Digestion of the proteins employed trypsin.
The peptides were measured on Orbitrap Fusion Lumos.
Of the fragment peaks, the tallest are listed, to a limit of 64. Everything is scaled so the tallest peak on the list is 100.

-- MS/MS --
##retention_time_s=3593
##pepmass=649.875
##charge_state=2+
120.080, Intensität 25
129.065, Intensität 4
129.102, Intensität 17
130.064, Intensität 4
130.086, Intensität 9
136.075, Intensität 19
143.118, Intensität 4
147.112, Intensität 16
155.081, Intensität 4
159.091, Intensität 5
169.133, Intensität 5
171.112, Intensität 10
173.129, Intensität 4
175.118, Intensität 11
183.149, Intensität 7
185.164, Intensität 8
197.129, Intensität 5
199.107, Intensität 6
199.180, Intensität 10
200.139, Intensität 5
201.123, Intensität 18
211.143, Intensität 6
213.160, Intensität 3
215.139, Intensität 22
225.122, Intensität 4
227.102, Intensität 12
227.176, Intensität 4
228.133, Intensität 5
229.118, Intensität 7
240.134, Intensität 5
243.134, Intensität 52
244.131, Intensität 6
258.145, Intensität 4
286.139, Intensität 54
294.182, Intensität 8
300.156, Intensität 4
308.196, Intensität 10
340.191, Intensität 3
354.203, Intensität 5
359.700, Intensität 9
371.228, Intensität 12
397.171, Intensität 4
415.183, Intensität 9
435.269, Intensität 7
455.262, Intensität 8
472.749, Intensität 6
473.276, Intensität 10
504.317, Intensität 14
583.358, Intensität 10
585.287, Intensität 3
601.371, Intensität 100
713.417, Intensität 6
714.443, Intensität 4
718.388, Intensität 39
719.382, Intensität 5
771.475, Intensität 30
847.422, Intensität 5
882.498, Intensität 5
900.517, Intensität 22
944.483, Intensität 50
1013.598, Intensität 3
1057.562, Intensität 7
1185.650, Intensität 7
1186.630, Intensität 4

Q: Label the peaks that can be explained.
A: 120.080 (imm(F)), 129.102 (y1-H2O+), 130.086 (y1-NH3+), 143.118 (a2+), 147.112 (y1+), 171.112 (b2+), 183.149 (int(LP-CO)), 201.123 (int(DL-CO)), 211.143 (int(LP)), 215.139 (int(LE-CO)), 225.122 (int(LE-H2O)), 229.118 (int(DL)), 243.134 (int(LE)), 258.145 (a3+), 286.139 (b3+), 294.182 (y2+), 300.156 (int(LEG)), 308.196 (int(LPP)), 415.183 (int(GDLE)), 455.262 (int(PPLF)), 504.317 (y4+), 585.287 (b6+), 601.371 (y5+), 771.475 (y7+), 900.517 (y8+), 1013.598 (y9+), 1185.650 (y11+)

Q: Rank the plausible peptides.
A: LGDLEGLPPLFK - confident, 99%

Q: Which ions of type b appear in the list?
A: b2, b3 and b6.

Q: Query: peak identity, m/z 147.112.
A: The ion at m/z 147.112 is y1+, corresponding to the last residue (K), charge 1+.